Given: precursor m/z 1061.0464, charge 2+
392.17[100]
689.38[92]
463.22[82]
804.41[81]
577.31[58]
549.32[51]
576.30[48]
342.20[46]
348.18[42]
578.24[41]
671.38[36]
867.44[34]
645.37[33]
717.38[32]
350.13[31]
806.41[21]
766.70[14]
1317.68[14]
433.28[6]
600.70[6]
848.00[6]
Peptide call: LDYALIDPDFLQTVDAGVR
How sure: fairly high
PTMs: none; Molecular formula: C96H149N23O31; Calculated monoisotopic mass: 2120.0790 Da; Bonds covered: 5 of 18; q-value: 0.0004; Source protein: Inositol phosphosphingolipids phospholipase C (ISC1, P40015); Location: 301-319; Neutral mass: 2120.078 Da; Order not shown by the fragments: L1-A4, P8-Q12, T13-R19
Peak assignments:
717.38 → y7
1317.68 → y12
463.22 → b4
576.30 → b5
689.38 → b6
804.41 → b7
671.38 → b6-H2O
342.20 → int. LID
350.13 → int. DYA

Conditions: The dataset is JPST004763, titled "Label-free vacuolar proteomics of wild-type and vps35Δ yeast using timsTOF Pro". Species: Saccharomyces cerevisiae. Vacuoles were isolated from wild-type and vps35 deletion Saccharomyces cerevisiae grown to stationary phase and analysed by label-free proteomics. The aim was to identify retromer cargoes that accumulate in vacuoles when the retromer subunit Vps35 is missing. Conditions of this sample: strain: BY4741; material: isolated vacuoles; genotype: vps35 deletion; time: stationary phase. The protease used was trypsin. Tandem mass spectra were obtained on timsTOF Pro.